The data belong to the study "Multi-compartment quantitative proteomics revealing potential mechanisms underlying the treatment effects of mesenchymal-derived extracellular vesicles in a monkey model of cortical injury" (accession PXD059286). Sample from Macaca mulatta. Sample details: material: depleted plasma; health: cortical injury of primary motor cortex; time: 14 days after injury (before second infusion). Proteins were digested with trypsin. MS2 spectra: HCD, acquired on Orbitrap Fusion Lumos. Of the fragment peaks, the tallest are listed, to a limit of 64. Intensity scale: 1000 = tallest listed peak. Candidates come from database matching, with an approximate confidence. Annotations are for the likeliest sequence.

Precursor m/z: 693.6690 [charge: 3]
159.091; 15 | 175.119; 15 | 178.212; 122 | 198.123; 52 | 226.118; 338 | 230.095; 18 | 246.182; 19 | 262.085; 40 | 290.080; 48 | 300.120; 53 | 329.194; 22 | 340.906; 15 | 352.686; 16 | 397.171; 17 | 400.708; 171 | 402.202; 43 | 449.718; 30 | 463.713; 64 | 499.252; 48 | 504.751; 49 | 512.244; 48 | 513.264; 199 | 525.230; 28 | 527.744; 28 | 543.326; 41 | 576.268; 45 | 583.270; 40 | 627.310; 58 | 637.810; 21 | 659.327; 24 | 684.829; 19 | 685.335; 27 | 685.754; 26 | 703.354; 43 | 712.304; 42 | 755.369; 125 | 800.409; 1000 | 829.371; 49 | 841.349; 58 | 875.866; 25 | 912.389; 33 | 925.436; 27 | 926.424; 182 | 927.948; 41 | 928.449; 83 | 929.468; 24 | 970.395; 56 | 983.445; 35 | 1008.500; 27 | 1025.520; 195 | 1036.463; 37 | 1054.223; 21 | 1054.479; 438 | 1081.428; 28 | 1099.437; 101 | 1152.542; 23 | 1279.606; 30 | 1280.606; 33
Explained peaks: y1 (175.119), y3 (329.194), y5 (543.326), y6 (703.354), y7 (800.409), y7 2+ (400.708), y9 (1025.520), y9 2+ (513.264), b7 (627.310), b9 (755.369), b11 (925.436), b12 (1054.479), b12 2+ (527.744), b13 2+ (576.268), y9-NH3 (1008.500), y9-NH3 2+ (504.751), b12-H2O (1036.463), internal PQ-CO (198.123), internal PQ (226.118), internal P[+15.9949]GE (300.120), internal P[+15.9949]GEP (397.171), internal P[+15.9949]P[+15.9949]GSK (499.252), internal P[+15.9949]GEPQ (525.230)
Best candidate: AGP[+15.9949]P[+15.9949]GSKGAP[+15.9949]GEPQPC[+57.0215]LTGPR
Match probability: 0.55
Competing matches: nothing close
Measured neutral mass: 2077.985 Da